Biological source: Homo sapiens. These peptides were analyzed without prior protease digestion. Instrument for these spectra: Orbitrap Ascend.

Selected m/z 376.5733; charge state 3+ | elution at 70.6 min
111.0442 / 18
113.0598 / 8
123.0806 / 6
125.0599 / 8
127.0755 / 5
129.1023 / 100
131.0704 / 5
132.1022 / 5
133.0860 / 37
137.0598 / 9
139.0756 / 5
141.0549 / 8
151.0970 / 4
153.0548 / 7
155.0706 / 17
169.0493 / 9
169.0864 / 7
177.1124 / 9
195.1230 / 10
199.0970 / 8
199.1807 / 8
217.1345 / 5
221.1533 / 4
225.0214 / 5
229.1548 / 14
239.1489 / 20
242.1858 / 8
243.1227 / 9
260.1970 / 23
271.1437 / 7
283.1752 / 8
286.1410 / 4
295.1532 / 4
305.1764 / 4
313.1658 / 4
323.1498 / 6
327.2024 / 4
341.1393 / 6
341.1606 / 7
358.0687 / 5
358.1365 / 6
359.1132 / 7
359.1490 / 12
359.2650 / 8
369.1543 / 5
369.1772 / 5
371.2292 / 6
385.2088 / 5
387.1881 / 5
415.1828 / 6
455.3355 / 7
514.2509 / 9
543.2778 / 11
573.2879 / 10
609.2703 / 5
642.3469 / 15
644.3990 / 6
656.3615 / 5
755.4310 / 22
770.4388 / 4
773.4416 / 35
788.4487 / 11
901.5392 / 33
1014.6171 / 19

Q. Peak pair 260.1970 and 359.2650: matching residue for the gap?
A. Observed difference: 99.0680. Matching residue: valine (V). Residue mass: 99.0684.

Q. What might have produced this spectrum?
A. ILKEGDLVKI
ID confidence: 99%

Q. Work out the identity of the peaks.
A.
y1 +I: 132.10
y2 +K: 260.20
y3 +V: 359.27
y6 +GDL: 644.40
y7 +E: 773.44
y8 +K: 901.54
y9 +L: 1014.62
b6: 656.36
y2-H2O: 242.19
y7-H2O: 755.43
a2: 199.18
int. GDL: 286.14
int. LKE: 371.23
int. GDLV: 385.21
int. EGDL: 415.18

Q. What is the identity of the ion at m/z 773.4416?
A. The peak at m/z 773.4416 belongs to y7, i.e. the last 7 residues (EGDLVKI), charge 1+.

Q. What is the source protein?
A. Proliferation-associated protein 2G4 (PA2G4, Q9UQ80), residues 99 to 108.